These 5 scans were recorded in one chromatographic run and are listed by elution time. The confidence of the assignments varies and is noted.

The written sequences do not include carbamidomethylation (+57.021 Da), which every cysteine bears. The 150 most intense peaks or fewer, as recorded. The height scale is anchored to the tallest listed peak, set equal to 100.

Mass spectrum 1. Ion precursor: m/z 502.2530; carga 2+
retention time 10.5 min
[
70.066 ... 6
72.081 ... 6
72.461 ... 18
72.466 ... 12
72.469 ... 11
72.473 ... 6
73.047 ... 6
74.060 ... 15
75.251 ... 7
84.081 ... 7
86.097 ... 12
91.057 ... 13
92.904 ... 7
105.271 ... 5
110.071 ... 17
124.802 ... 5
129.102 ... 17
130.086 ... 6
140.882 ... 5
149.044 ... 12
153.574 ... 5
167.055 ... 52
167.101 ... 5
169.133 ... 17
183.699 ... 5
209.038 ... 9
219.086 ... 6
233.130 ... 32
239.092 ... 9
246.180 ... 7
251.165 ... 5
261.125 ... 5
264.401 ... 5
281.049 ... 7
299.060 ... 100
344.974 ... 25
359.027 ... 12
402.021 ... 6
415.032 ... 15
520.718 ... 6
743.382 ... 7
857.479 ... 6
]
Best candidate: M(ox)ITQMHVK (probable)
PTMs: oxidation on M1; Monoisotopic mass: 1002.4991 Da; Bond coverage: 2 of 7; Organism: Nitrospira moscoviensis
Matched peaks: y(2)+ at 246.18, y(6)+ at 743.38, b(2)+ at 261.13, y(1)-H2O+ at 129.10, y(1)-NH3+ at 130.09, a(2)+ at 233.13, imm V at 72.08, imm T at 74.06, imm K-NH3 at 84.08, imm L/I at 86.10, imm H at 110.07

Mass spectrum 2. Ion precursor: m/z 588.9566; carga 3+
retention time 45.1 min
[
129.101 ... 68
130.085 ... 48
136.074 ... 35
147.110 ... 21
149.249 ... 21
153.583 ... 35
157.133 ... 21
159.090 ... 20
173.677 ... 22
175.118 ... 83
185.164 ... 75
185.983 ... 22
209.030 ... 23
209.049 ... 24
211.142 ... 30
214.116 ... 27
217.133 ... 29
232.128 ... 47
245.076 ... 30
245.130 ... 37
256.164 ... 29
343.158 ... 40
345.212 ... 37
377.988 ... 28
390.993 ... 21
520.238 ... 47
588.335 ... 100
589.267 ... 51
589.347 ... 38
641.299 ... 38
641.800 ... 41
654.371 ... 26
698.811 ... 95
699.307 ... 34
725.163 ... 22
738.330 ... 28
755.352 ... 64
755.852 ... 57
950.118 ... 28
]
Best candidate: AALLDELPCRPGCHR (probable)
PTMs: only the fixed ones; Monoisotopic mass: 1763.8559 Da; Bond coverage: 5 of 14; Organism: Nitrospira moscoviensis
Matched peaks: y(1)+ at 175.12, y(8)++ at 520.24, y(10)++ at 641.30, y(11)++ at 698.81, y(12)++ at 755.35, b(3)+ at 256.16, y(10)++ iso1 at 641.80, y(11)++ iso1 at 699.31, y(12)++ iso1 at 755.85

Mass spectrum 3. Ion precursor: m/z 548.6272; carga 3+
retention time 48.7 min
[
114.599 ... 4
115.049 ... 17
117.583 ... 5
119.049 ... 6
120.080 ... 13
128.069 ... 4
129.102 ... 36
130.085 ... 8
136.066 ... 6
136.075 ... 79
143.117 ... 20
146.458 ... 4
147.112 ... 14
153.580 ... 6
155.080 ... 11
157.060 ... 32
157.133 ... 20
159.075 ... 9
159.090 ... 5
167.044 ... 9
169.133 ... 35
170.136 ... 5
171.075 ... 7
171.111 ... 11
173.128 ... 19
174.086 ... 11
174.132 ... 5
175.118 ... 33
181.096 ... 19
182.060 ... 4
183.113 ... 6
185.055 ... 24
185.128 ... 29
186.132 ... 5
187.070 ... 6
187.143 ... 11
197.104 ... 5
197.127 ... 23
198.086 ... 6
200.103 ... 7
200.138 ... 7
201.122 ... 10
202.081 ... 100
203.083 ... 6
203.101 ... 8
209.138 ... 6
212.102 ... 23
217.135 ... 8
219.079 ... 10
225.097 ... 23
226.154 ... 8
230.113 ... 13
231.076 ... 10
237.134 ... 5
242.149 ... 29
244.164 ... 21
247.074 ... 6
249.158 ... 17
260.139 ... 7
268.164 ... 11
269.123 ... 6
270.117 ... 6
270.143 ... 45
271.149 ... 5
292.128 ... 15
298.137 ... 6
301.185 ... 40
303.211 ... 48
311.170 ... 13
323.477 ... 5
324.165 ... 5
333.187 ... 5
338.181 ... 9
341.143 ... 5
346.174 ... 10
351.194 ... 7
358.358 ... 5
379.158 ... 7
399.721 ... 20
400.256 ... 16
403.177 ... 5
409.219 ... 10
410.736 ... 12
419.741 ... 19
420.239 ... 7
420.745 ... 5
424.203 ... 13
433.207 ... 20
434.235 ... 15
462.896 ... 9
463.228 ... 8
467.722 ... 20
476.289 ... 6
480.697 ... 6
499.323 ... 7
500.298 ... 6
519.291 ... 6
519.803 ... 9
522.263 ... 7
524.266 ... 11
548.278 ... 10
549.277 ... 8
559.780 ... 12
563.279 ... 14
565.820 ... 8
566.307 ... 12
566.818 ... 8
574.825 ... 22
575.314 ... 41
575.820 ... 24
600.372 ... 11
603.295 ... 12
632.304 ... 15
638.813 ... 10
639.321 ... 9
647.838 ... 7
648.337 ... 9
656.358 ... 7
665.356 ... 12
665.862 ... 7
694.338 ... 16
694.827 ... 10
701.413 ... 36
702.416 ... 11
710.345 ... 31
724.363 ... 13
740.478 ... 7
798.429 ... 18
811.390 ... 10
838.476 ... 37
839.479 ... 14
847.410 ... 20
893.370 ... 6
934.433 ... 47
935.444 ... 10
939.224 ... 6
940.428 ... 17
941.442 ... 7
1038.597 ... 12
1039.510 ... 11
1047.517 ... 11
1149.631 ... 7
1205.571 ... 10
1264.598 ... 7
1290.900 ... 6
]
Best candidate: SNLYQSLHTTVVGPK (confident)
PTMs: none; Monoisotopic mass: 1642.8679 Da; Bond coverage: 12 of 14; Organism: Nitrospira moscoviensis
Matched peaks: y(1)+ at 147.11, y(2)+ at 244.16, y(3)+ at 301.19, y(4)+ at 400.26, y(5)+ at 499.32, y(6)+ at 600.37, y(7)+ at 701.41, y(8)+ at 838.48, y(8)++ at 419.74, y(9)++ at 476.29, y(10)+ at 1038.60, y(10)++ at 519.80, y(12)++ at 665.36, b(2)+ at 202.08, y(1)-H2O+ at 129.10, y(1)-NH3+ at 130.09, y(2)-H2O+ at 226.15, y(8)-H2O++ at 410.74, y(11)-NH3+ at 1149.63, y(11)-H2O++ at 574.83, y(11)-NH3++ at 575.31, y(12)-H2O++ at 656.36, b(2)-NH3+ at 185.06, b(3)-NH3+ at 298.14, a(2)+ at 174.09, int SLH at 338.18, int YQS at 379.16, imm Y at 136.08, b(2)+ iso1 at 203.08, y(8)++ iso1 at 420.24, y(11)-NH3++ iso1 at 575.82, y(12)++ iso1 at 665.86, y(7)+ iso1 at 702.42, y(8)+ iso1 at 839.48
Apparently also in the isolation window: AGLQASAISHFETGTR (3+, m/z 549.28): y(1)+ at 175.12, b(3)+ at 242.15, y(3)+ at 333.19, y(4)+ at 434.24, y(5)+ at 563.28, y(6)+ at 710.35, y(8)+ at 934.43, y(9)+ at 1047.52

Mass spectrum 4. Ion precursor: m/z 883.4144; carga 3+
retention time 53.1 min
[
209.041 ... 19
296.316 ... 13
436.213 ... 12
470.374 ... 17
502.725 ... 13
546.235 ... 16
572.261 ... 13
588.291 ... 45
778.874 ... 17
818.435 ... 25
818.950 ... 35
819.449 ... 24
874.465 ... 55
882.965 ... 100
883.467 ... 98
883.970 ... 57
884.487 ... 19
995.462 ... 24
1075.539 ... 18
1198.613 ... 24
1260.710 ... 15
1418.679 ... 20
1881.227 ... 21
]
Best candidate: AAM(ox)QQLPAEHHVEDVGTVMPGMAGR (possible)
Matched peaks: y(6)+ at 588.29, y(11)+ at 1075.54, y(14)+ at 1418.68, y(19)++ at 995.46, b(5)+ at 546.24, int PAEHH at 572.26

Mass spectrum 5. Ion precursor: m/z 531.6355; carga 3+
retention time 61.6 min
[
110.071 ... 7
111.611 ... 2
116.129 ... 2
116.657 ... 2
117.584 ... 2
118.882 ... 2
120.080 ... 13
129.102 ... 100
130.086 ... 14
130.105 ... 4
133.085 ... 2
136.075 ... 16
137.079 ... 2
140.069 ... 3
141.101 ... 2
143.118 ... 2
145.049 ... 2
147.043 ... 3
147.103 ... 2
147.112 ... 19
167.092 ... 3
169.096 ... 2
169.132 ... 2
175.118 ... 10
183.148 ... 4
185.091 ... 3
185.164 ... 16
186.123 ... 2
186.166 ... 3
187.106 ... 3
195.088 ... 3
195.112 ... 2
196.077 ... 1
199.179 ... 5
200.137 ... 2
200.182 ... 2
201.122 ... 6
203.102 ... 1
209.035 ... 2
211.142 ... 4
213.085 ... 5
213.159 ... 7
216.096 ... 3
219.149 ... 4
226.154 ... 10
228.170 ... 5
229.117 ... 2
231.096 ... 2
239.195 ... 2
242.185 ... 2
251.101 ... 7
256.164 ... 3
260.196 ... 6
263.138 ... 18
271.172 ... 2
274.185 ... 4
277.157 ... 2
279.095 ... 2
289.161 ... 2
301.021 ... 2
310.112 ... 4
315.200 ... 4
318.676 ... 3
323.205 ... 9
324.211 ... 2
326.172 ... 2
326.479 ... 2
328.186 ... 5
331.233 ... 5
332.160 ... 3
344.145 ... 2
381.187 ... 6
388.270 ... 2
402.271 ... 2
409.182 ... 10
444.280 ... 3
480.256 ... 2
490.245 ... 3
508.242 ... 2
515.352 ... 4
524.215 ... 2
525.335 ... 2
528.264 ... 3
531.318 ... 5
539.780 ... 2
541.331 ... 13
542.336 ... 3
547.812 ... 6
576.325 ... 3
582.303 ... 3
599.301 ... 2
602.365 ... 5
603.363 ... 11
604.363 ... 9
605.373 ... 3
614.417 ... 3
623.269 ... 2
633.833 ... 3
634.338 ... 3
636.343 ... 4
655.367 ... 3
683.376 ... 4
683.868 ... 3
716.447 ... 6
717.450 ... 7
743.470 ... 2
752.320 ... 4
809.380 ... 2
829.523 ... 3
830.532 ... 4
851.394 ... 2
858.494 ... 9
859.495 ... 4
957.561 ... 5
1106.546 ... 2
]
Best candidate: VKVDGHVDEVLAALK (confident)
PTMs: none; Monoisotopic mass: 1591.8934 Da; Bond coverage: 13 of 14; Organism: Nitrospira moscoviensis
Matched peaks: y(1)+ at 147.11, y(2)+ at 260.20, y(3)+ at 331.23, y(4)+ at 402.27, y(5)+ at 515.35, y(6)+ at 614.42, y(7)+ at 743.47, y(8)+ at 858.49, y(9)+ at 957.56, y(10)++ at 547.81, y(11)++ at 576.33, y(12)++ at 633.83, y(13)++ at 683.38, b(2)+ at 228.17, b(6)+ at 636.34, b(6)++ at 318.68, b(9)++ at 490.25, b(10)++ at 539.78, y(1)-H2O+ at 129.10, y(1)-NH3+ at 130.09, y(2)-H2O+ at 242.19, b(2)-NH3+ at 211.14, int LAA at 256.16, int DGH at 310.11, int VDE at 344.15, int VDGH at 409.18, imm H at 110.07, y(1)-H2O+ iso1 at 130.11, y(12)++ iso1 at 634.34, y(8)+ iso1 at 859.50

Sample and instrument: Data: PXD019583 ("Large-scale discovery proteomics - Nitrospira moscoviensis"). The biological material was derived from Nitrospira moscoviensis. Experimental condition: run type: fraction series; strain: M-1; genome: NZ_CP011801.1; material: cells; medium: NOB mineral salts medium with nitrite; setting: membrane bioreactor, steady state; extract: soluble protein fraction, high pH reversed-phase fractionated; fraction: high pH fraction 5. The sample was digested using trypsin. Which instrument? Q Exactive.